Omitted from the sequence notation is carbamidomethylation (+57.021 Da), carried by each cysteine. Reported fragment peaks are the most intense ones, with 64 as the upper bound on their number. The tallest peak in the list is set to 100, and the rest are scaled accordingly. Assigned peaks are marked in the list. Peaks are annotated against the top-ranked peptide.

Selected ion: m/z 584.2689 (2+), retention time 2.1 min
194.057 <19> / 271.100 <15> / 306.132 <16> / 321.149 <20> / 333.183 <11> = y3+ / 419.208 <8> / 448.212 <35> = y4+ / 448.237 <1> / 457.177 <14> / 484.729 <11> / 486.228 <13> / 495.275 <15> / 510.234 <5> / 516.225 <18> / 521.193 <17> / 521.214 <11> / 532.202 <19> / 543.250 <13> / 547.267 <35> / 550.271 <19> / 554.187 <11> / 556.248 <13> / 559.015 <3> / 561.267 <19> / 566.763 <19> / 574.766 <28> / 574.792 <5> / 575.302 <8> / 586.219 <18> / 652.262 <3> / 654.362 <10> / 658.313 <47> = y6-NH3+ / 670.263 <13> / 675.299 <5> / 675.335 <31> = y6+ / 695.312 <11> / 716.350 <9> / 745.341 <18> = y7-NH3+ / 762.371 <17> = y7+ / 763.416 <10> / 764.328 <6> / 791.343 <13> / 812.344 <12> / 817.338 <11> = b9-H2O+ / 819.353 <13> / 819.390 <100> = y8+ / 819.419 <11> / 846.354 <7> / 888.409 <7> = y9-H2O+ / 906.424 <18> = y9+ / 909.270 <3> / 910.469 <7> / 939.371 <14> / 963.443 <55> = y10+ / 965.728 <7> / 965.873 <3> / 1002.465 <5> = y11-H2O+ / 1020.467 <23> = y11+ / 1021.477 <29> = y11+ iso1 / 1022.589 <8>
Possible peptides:
- FGGSGSQVDSAR: near certain, 99%
Error: -7.2 ppm
Intensity explained: 42%
Cleavages seen: 8 of 11
Neutral mass: 1166.523 Da

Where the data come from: The sample was sourced from Mus musculus. Sample conditions: method: nanoLC-MS/MS, timsTOF Pro. Cleaved with trypsin.